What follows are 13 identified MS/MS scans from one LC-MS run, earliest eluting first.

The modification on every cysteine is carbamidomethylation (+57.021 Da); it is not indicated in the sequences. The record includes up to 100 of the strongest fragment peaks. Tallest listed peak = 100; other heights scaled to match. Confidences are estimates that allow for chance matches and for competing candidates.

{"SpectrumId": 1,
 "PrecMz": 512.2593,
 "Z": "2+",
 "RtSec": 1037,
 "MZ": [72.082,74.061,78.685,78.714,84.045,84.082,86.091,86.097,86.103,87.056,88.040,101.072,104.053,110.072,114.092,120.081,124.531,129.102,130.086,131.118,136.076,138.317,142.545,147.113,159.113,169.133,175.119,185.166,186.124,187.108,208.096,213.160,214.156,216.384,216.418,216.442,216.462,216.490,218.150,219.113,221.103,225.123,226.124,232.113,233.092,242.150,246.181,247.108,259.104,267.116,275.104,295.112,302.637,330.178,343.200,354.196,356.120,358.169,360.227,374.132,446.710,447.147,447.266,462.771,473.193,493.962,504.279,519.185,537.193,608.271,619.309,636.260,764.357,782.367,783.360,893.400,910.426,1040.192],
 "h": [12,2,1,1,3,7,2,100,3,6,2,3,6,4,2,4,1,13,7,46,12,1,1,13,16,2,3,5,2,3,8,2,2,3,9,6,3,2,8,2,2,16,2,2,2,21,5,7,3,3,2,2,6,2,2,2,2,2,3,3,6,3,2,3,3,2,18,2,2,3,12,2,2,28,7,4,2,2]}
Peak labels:
* 147.113 = y1
* 246.181 = y2
* 360.227 = y3
* 504.279 = y5
* 619.309 = y6
* 782.367 = y7
* 910.426 = y8
* 242.150 = b2
* 129.102 = y1-H2O
* 130.086 = y1-NH3
* 343.200 = y3-NH3
* 764.357 = y7-H2O
* 893.400 = y8-NH3
* 446.710 = y8-H2O^2+
* 225.123 = b2-NH3
* 214.156 = a2
* 259.104 = int GSN
* 374.132 = int DGSN
* 72.082 = immonium V
* 84.045 = immonium Q-NH3
* 84.082 = immonium K-NH3
* 86.097 = immonium L/I
* 87.056 = immonium N
* 88.040 = immonium D
* 101.072 = immonium Q
* 136.076 = immonium Y
Interpretation: LQYDGSNVK - almost certain, 99%
Modified residues: none
Monoisotopic mass: 1022.5033 Da
Precursor error: +0.8 ppm

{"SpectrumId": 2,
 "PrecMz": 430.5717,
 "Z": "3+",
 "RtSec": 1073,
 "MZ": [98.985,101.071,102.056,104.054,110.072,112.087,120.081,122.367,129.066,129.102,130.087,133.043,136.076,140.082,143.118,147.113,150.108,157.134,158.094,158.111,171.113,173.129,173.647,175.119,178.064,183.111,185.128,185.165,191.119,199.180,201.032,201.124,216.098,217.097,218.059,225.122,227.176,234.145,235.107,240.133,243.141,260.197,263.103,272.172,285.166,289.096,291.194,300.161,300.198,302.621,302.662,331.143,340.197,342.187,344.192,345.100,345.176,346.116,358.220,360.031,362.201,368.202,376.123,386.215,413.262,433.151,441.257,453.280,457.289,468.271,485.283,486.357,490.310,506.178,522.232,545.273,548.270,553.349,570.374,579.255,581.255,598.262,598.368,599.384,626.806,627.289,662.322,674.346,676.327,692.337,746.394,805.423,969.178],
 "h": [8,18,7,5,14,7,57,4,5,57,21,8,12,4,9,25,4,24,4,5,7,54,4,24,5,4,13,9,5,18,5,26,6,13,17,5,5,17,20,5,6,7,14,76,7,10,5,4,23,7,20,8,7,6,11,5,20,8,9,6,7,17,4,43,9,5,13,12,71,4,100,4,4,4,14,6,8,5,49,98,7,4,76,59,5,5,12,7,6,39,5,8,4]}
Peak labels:
* 147.113 = y1
* 234.145 = y2
* 362.201 = y3
* 522.232 = y4
* 579.255 = y5
* 692.337 = y6
* 805.423 = y7
* 285.166 = b3
* 386.215 = b4
* 485.283 = b5
* 243.141 = b5^2+
* 598.368 = b6
* 129.102 = y1-H2O
* 130.087 = y1-NH3
* 344.192 = y3-H2O
* 345.176 = y3-NH3
* 368.202 = b4-H2O
* 358.220 = a4
* 457.289 = a5
* 570.374 = a6
* 331.143 = int IGC
* 346.116 = int GCQ
* 433.151 = int GCQS
* 101.071 = immonium Q
* 112.087 = immonium R-NH3
* 133.043 = immonium C(cam)
Interpretation: RGATVLIGCQSK - almost certain, 99%
Modified residues: only the fixed ones
Monoisotopic mass: 1288.6922 Da
Precursor error: +0.9 ppm

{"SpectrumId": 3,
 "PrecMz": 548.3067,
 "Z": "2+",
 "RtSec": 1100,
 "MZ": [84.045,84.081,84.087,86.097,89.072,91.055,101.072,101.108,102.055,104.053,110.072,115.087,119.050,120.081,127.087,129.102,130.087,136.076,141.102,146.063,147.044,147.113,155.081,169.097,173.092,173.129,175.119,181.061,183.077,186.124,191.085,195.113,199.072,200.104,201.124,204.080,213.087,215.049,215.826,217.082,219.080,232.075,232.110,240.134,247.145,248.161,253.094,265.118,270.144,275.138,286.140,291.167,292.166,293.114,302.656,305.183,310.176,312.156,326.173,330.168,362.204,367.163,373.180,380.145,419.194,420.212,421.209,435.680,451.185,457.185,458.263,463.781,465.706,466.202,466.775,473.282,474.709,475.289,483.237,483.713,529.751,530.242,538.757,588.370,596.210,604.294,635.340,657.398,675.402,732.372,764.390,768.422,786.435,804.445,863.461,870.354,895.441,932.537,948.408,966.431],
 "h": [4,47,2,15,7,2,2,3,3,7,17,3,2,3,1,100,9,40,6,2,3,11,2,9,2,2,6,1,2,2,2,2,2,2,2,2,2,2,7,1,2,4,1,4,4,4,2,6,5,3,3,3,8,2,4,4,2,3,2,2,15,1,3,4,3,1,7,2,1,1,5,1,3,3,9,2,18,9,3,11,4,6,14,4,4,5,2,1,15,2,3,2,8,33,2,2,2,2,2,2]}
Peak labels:
* 147.113 = y1
* 248.161 = y2
* 305.183 = y3
* 362.204 = y4
* 475.289 = y5
* 588.370 = y6
* 675.402 = y7
* 804.445 = y8
* 932.537 = y9
* 466.775 = y9^2+
* 292.166 = b2
* 421.209 = b3
* 129.102 = y1-H2O
* 130.087 = y1-NH3
* 458.263 = y5-NH3
* 657.398 = y7-H2O
* 786.435 = y8-H2O
* 275.138 = b2-NH3
* 604.294 = b5-NH3
* 302.656 = b5-NH3^2+
* 312.156 = int ESL-H2O
* 330.168 = int ESL
* 84.045 = immonium E-H2O
* 84.081 = immonium K-NH3
* 86.097 = immonium L/I
* 101.108 = immonium K
* 102.055 = immonium E
* 136.076 = immonium Y
Interpretation: YKESLLGGTK - almost certain, 99%
Modified residues: none
Monoisotopic mass: 1094.5972 Da
Precursor error: +1.5 ppm

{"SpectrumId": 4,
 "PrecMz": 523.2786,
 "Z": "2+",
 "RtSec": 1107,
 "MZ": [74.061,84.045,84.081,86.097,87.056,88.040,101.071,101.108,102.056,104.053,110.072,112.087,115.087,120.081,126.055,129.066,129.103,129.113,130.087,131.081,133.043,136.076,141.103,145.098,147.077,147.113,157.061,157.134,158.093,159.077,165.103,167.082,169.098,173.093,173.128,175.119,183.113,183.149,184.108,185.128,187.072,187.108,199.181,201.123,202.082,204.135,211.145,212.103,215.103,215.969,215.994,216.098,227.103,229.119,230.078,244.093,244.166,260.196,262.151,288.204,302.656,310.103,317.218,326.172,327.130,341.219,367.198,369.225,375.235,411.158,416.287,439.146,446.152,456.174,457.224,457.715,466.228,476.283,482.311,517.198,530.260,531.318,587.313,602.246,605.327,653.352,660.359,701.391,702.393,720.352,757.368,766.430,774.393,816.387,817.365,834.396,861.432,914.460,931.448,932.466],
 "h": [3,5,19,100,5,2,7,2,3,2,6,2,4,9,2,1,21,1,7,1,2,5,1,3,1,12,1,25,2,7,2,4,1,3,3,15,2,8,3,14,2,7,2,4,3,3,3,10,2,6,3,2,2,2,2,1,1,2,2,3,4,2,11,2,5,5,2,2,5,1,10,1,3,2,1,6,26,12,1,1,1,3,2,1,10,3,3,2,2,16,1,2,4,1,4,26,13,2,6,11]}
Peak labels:
* 147.113 = y1
* 260.196 = y2
* 317.218 = y3
* 416.287 = y4
* 531.318 = y5
* 660.359 = y6
* 774.393 = y7
* 861.432 = y8
* 932.466 = y9
* 185.128 = b2
* 129.103 = y1-H2O
* 130.087 = y1-NH3
* 757.368 = y7-NH3
* 914.460 = y9-H2O
* 157.134 = a2
* 244.166 = a3
* 446.152 = int SNED
* 84.045 = immonium E-H2O
* 84.081 = immonium K-NH3
* 86.097 = immonium L/I
* 87.056 = immonium N
* 88.040 = immonium D
* 101.108 = immonium K
* 102.056 = immonium E
Interpretation: IASNEDVGLK - almost certain, 99%
Modified residues: none
Monoisotopic mass: 1044.5451 Da
Precursor error: -2.4 ppm

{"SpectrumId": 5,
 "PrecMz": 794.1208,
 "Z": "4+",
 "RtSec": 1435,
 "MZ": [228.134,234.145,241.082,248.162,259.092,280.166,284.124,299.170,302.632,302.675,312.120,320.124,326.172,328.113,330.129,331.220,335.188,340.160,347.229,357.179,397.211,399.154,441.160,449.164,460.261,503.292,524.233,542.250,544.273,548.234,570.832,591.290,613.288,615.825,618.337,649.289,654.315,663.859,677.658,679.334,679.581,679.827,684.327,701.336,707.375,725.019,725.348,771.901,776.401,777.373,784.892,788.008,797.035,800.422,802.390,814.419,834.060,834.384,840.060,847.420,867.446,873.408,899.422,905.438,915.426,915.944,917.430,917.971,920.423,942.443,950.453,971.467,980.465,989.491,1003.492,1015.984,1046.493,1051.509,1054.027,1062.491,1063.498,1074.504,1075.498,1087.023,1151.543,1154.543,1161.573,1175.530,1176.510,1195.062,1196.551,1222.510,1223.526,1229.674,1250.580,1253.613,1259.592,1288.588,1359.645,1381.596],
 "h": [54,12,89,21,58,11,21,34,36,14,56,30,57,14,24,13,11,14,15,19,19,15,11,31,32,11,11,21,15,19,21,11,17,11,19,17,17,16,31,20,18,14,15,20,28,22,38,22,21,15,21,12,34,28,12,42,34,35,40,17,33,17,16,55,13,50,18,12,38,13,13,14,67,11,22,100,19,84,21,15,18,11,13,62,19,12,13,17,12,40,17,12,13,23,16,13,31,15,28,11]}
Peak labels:
* 618.337 = y4
* 989.491 = y8
* 1046.493 = y9
* 867.446 = y15^2+
* 917.971 = y16^2+
* 1054.027 = y19^2+
* 1161.573 = y21^2+
* 320.124 = b3
* 971.467 = y8-H2O
Interpretation: FGDSSDGSVNTTGNTPSHRPLGNAADWEKR - highly likely, 90%
Modified residues: none
Monoisotopic mass: 3172.4558 Da
Precursor error: -0.5 ppm

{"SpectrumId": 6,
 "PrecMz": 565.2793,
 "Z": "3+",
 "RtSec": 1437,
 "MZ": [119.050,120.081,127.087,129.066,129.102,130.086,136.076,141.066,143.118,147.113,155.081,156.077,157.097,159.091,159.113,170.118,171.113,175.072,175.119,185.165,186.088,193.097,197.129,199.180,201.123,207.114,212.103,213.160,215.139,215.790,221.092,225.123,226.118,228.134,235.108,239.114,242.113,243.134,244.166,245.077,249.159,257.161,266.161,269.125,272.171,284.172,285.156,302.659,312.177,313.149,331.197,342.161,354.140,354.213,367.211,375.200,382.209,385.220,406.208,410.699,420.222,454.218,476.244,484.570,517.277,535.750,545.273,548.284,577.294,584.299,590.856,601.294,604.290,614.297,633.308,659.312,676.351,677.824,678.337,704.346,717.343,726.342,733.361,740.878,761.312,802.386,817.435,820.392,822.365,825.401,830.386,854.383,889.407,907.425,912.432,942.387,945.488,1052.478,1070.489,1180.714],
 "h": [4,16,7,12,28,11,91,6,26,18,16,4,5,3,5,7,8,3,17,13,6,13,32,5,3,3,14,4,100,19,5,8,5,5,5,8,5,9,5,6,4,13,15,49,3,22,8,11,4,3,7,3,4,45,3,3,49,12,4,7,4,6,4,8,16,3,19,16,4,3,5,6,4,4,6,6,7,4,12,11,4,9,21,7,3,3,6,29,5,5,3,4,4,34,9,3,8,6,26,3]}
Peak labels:
* 147.113 = y1
* 284.172 = y2
* 385.220 = y3
* 548.284 = y4
* 676.351 = y5
* 733.361 = y6
* 820.392 = y7
* 410.699 = y7^2+
* 907.425 = y8
* 454.218 = y8^2+
* 1070.489 = y9
* 535.750 = y9^2+
* 677.824 = y13^2+
* 726.342 = y14^2+
* 484.570 = y14^3+
* 243.134 = b2
* 129.102 = y1-H2O
* 130.086 = y1-NH3
* 266.161 = y2-H2O
* 367.211 = y3-H2O
* 659.312 = y5-NH3
* 802.386 = y7-H2O
* 889.407 = y8-H2O
* 1052.478 = y9-H2O
* 717.343 = y14-H2O^2+
* 225.123 = b2-H2O
* 215.139 = a2
* 212.103 = int PGG
* 228.134 = int GGI
* 269.125 = int PGGG
* 285.156 = int GGGI
* 382.209 = int PGGGI
* 545.273 = int PGGGIY
* 136.076 = immonium Y
Interpretation: ELPGGGIYSSGQYTHK - almost certain, 99%
Modified residues: none
Monoisotopic mass: 1692.8107 Da
Precursor error: +3.1 ppm

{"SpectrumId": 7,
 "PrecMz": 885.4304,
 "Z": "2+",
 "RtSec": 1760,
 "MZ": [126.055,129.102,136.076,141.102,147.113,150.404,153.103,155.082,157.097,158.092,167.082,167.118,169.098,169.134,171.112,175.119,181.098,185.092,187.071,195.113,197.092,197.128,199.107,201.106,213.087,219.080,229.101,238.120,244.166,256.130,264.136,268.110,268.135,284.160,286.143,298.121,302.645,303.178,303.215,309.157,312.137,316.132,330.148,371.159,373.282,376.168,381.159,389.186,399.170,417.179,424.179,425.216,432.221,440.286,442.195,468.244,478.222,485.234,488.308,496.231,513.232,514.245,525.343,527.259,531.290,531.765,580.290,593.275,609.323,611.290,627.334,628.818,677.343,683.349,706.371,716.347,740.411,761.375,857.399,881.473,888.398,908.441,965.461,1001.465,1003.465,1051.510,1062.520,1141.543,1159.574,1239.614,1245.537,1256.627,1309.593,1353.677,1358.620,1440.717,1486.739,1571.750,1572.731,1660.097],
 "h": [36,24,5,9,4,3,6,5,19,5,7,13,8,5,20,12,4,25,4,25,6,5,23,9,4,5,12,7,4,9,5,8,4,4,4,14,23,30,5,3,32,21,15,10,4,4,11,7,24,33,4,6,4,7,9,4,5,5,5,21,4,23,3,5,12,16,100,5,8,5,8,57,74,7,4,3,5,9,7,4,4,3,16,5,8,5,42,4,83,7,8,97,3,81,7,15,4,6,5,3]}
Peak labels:
* 147.113 = y1
* 244.166 = y2
* 1353.677 = y11
* 677.343 = y11^2+
* 1440.717 = y12
* 229.101 = b2
* 330.148 = b3
* 417.179 = b4
* 129.102 = y1-H2O
* 527.259 = y4-NH3
* 312.137 = b3-H2O
* 399.170 = b4-H2O
* 201.106 = a2
* 389.186 = a4
* 468.244 = int QLEP
* 136.076 = immonium Y
Interpretation: MPTSNVEQLEPHYPK - highly likely, 90%
Modified residues: none
Monoisotopic mass: 1768.8454 Da
Precursor error: +0.5 ppm

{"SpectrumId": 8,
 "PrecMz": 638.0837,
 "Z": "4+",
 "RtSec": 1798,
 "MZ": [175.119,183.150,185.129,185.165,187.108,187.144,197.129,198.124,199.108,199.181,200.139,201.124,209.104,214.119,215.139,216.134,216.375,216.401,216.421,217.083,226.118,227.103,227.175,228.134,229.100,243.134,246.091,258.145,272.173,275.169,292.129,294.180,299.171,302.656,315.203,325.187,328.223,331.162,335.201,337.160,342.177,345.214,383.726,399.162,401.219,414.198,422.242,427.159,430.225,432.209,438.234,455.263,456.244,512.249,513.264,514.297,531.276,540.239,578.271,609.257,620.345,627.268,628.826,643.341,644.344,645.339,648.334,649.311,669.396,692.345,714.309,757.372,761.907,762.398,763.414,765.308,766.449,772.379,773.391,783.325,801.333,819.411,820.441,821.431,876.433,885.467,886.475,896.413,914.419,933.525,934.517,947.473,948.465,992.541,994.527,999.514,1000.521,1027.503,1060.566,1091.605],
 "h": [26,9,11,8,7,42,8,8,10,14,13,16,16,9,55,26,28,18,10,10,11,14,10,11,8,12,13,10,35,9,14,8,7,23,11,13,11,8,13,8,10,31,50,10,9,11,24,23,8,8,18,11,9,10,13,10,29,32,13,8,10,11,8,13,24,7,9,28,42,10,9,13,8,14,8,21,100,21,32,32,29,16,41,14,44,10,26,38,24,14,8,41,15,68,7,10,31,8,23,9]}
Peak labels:
* 345.214 = y3
* 669.396 = y6
* 335.201 = y6^2+
* 766.449 = y7
* 383.726 = y7^2+
* 992.541 = y9
* 1091.605 = y10
* 761.907 = y14^2+
* 821.431 = y23^3+
* 427.159 = b4
* 540.239 = b5
* 627.268 = b6
* 714.309 = b7
* 801.333 = b8
* 914.419 = b9
* 1027.503 = b10
* 455.263 = y4-H2O
* 456.244 = y4-NH3
* 228.134 = y4-H2O^2+
* 609.257 = b6-H2O
* 783.325 = b8-H2O
* 896.413 = b9-H2O
* 819.411 = b16-NH3^2+
* 399.162 = a4
* 512.249 = a5
* 999.514 = a10
* 294.180 = int PPV
* 315.203 = int SKV
* 325.187 = int PVQ
* 328.223 = int LLT
* 331.162 = int DSK
* 422.242 = int PPVQ
* 432.209 = int TDSK
* 648.334 = int PEPPVQ
Interpretation: SSDHISSSLLTDSKVPEPPVQPTK - almost certain, 99%
Modified residues: none
Monoisotopic mass: 2548.3021 Da
Precursor error: +1.4 ppm

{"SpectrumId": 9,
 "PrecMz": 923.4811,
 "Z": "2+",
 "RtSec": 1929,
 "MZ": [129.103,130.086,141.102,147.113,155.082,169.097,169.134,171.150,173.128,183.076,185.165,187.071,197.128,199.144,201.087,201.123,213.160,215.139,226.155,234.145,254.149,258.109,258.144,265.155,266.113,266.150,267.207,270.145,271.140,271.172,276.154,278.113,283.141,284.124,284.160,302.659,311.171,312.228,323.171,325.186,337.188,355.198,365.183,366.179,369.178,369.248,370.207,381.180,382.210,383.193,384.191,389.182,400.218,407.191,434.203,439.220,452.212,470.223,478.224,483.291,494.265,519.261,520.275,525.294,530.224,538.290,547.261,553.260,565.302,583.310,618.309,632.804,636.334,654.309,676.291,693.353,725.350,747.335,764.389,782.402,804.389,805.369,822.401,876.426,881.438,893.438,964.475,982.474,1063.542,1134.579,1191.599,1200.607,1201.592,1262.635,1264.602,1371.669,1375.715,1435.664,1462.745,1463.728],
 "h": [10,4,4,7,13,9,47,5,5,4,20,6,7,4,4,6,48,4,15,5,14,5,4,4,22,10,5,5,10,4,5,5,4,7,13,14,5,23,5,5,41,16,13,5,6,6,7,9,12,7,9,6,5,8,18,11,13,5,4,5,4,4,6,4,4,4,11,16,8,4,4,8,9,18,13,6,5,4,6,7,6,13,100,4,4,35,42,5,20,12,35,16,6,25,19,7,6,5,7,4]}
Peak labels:
* 147.113 = y1
* 234.145 = y2
* 381.180 = y3
* 494.265 = y4
* 982.474 = y8
* 1264.602 = y11
* 632.804 = y11^2+
* 1435.664 = y13
* 213.160 = b2
* 312.228 = b3
* 129.103 = y1-H2O
* 130.086 = y1-NH3
* 1200.607 = y11-CH4SO
* 1371.669 = y13-CH4SO
* 185.165 = a2
Interpretation: VLVVGNPANTNCLIM(+15.99)SK - almost certain, 98%
Modified residues: oxidation on M15
Monoisotopic mass: 1844.9488 Da
Precursor error: -0.6 ppm
Probably co-isolated: EGPVSLAGAVAAPATNYEK, 2+, precursor 922.97. Ions: b2 187.071, y2 276.154, b3 284.124, b4 383.193, y3 439.220, b5 470.223, y4 553.260, b6 583.310, y5 654.309, y6 725.350, b9 782.402, y7 822.401, y8 893.438, y9 964.475, y10 1063.542, y11 1134.579, y12 1191.599, y13 1262.635, y14 1375.715, y15 1462.745

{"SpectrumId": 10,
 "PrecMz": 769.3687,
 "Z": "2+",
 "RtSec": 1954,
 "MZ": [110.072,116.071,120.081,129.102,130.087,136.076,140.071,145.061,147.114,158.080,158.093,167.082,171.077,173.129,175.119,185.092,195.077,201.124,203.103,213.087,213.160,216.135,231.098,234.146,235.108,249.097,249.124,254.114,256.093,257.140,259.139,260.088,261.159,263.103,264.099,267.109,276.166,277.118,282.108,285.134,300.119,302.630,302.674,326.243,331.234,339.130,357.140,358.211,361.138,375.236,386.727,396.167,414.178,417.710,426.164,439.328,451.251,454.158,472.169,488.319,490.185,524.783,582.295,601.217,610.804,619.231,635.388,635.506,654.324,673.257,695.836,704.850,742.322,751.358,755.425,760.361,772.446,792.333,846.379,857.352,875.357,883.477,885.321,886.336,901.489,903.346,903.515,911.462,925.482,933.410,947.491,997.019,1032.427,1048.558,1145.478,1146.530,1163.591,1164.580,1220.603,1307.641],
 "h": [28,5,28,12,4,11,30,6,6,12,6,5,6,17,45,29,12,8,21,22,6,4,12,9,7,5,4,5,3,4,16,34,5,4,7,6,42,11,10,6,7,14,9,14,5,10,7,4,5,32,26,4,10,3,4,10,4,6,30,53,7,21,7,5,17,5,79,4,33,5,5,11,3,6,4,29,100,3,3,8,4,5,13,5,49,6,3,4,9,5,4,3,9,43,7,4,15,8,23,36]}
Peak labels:
* 175.119 = y1
* 276.166 = y2
* 375.236 = y3
* 488.319 = y4
* 635.388 = y5
* 772.446 = y6
* 386.727 = y6^2+
* 901.489 = y7
* 451.251 = y7^2+
* 1048.558 = y8
* 524.783 = y8^2+
* 1163.591 = y9
* 582.295 = y9^2+
* 1220.603 = y10
* 610.804 = y10^2+
* 1307.641 = y11
* 654.324 = y11^2+
* 704.850 = y12^2+
* 231.098 = b2
* 903.346 = b8
* 158.093 = y1-NH3
* 259.139 = y2-NH3
* 358.211 = y3-NH3
* 755.425 = y6-NH3
* 883.477 = y7-H2O
* 695.836 = y12-H2O^2+
* 213.087 = b2-H2O
* 300.119 = b3-H2O
* 357.140 = b4-H2O
* 472.169 = b5-H2O
* 619.231 = b6-H2O
* 203.103 = a2
* 875.357 = a8
* 760.361 = parent-H2O^2+
* 145.061 = int SG
* 173.129 = int VT-CO
* 201.124 = int VT
* 213.160 = int LV
* 235.108 = int DF-CO
* 249.097 = int EH-H2O
* 249.124 = int FE-CO
* 257.140 = int HF-CO
* 260.088 = int SGD
* 261.159 = int FL
* 263.103 = int DF
* 267.109 = int EH
* 277.118 = int FE
* 285.134 = int HF
* 361.138 = int TSGD
* 396.167 = int FEH-H2O
* 414.178 = int FEH
* 110.072 = immonium H
* 120.081 = immonium F
Interpretation: ETSGDFEHFLVTR - almost certain, 99%
Modified residues: none
Monoisotopic mass: 1536.7209 Da
Precursor error: +1.3 ppm

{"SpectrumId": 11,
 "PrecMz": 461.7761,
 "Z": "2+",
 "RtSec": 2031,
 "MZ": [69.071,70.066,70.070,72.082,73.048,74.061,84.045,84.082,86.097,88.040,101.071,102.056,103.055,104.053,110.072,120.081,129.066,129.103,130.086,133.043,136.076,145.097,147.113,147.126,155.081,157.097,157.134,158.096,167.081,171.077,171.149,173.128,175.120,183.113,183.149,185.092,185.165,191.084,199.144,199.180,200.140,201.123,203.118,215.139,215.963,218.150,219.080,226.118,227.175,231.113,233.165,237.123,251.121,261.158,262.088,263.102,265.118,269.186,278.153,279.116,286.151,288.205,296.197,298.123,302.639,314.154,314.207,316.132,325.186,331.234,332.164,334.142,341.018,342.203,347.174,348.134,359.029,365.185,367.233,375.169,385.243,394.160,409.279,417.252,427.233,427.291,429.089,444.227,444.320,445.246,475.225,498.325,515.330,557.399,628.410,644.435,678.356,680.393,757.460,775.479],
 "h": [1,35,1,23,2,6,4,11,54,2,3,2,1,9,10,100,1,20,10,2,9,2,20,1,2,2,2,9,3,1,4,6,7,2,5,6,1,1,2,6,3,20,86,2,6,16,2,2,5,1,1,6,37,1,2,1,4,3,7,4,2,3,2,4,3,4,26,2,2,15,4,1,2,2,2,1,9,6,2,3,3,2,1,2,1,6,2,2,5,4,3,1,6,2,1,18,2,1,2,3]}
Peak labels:
* 147.113 = y1
* 218.150 = y2
* 331.234 = y3
* 444.320 = y4
* 557.399 = y5
* 644.435 = y6
* 775.479 = y7
* 279.116 = b2
* 129.103 = y1-H2O
* 130.086 = y1-NH3
* 200.140 = y2-H2O
* 201.123 = y2-NH3
* 314.207 = y3-NH3
* 427.291 = y4-NH3
* 757.460 = y7-H2O
* 348.134 = b3-H2O
* 251.121 = a2
* 191.084 = int MS-CO
* 199.180 = int LI-CO
* 219.080 = int MS
* 227.175 = int LI
* 314.154 = int MSL-H2O
* 332.164 = int MSL
* 445.246 = int MSLI
* 84.082 = immonium K-NH3
* 86.097 = immonium L/I
* 104.053 = immonium M
* 120.081 = immonium F
Interpretation: FMSLIIAK - almost certain, 99%
Modified residues: none
Monoisotopic mass: 921.5358 Da
Precursor error: +2.0 ppm

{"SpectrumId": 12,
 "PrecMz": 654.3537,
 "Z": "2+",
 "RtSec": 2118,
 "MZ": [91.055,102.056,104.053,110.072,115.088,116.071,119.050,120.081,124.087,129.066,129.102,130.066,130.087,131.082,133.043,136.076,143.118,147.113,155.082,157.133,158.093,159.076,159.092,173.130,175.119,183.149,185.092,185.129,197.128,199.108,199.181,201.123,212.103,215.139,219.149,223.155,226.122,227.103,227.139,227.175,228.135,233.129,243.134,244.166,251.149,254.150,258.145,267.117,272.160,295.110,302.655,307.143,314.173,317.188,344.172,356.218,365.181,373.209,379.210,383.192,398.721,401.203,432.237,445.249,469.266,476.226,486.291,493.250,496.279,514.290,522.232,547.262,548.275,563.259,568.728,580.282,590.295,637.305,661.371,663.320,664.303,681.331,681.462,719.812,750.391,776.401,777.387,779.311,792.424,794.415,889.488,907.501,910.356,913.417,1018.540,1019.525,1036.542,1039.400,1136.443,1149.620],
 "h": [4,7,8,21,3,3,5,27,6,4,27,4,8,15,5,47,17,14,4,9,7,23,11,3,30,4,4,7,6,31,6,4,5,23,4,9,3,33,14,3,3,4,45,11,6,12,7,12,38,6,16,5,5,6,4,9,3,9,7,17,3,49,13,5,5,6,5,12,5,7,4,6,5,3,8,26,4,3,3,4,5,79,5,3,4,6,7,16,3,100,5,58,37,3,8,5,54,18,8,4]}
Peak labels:
* 175.119 = y1
* 379.210 = y3
* 493.250 = y4
* 580.282 = y5
* 681.331 = y6
* 794.415 = y7
* 907.501 = y8
* 1036.542 = y9
* 1149.620 = y10
* 159.076 = b2
* 272.160 = b3
* 401.203 = b4
* 514.290 = b5
* 158.093 = y1-NH3
* 476.226 = y4-NH3
* 563.259 = y5-NH3
* 663.320 = y6-H2O
* 664.303 = y6-NH3
* 776.401 = y7-H2O
* 777.387 = y7-NH3
* 889.488 = y8-H2O
* 445.249 = y8-H2O^2+
* 1018.540 = y9-H2O
* 1019.525 = y9-NH3
* 254.150 = b3-H2O
* 383.192 = b4-H2O
* 496.279 = b5-H2O
* 131.082 = a2
* 244.166 = a3
* 373.209 = a4
* 486.291 = a5
* 157.133 = int AI-CO
* 185.129 = int AI
* 197.128 = int LT-H2O
* 199.181 = int IL-CO
* 215.139 = int LT
* 227.175 = int IL
* 243.134 = int IE
* 314.173 = int AIE
* 356.218 = int IEI
* 102.056 = immonium E
* 120.081 = immonium F
Interpretation: SAIEILTSNGFR - almost certain, 99%
Modified residues: none
Monoisotopic mass: 1306.6881 Da
Precursor error: +3.6 ppm

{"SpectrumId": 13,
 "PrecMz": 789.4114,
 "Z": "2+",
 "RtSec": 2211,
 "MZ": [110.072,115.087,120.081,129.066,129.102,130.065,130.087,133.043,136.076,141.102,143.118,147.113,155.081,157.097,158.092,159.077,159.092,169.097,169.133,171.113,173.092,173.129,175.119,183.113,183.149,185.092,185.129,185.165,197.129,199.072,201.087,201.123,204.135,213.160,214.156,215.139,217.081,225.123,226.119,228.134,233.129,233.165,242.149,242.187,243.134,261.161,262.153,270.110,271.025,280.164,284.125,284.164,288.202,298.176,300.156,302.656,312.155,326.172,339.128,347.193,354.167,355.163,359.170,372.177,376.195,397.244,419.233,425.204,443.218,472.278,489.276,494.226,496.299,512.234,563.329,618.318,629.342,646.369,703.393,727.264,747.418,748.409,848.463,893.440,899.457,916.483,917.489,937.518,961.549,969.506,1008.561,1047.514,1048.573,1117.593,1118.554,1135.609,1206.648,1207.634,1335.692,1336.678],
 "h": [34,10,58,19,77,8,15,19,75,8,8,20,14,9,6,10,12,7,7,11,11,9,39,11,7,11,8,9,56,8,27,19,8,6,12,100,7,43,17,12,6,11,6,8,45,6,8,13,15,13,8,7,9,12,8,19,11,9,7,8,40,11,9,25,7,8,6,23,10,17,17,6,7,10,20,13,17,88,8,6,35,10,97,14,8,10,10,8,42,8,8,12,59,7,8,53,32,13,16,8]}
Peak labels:
* 175.119 = y1
* 288.202 = y2
* 646.369 = y5
* 747.418 = y6
* 848.463 = y7
* 961.549 = y8
* 1048.573 = y9
* 1135.609 = y10
* 1206.648 = y11
* 1335.692 = y12
* 243.134 = b2
* 372.177 = b3
* 443.218 = b4
* 158.092 = y1-NH3
* 629.342 = y5-NH3
* 472.278 = y8-H2O^2+
* 1117.593 = y10-H2O
* 225.123 = b2-H2O
* 354.167 = b3-H2O
* 425.204 = b4-H2O
* 512.234 = b5-H2O
* 215.139 = a2
* 159.077 = int AS
* 173.092 = int EA-CO
* 173.129 = int SL-CO
* 183.113 = int SL-H2O
* 201.087 = int EA
* 201.123 = int SL
* 228.134 = int NL
* 300.156 = int TTP
* 359.170 = int PFN
* 120.081 = immonium F
Interpretation: EIEASSLTTPFNLR - almost certain, 99%
Modified residues: none
Monoisotopic mass: 1576.8097 Da
Precursor error: -0.9 ppm
Probably co-isolated: LKSPQECLEACMQGLELNSR, 3+, precursor 788.38. Ions: b2 242.187, y2 262.153, y3 376.195, y4 489.276, y5 618.318, y8 916.483

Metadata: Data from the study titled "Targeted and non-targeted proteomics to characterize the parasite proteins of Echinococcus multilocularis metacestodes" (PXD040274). The sample material stems from Echinococcus multilocularis. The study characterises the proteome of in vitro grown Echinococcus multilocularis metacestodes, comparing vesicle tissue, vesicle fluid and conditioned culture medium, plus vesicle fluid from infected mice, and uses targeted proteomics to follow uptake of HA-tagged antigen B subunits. Experimental condition: material: metacestode vesicle tissue; method: nanoLC C18, Q Exactive, data-dependent label-free. The peptides come from proteins digested with trypsin. The peptide ions were fragmented by HCD.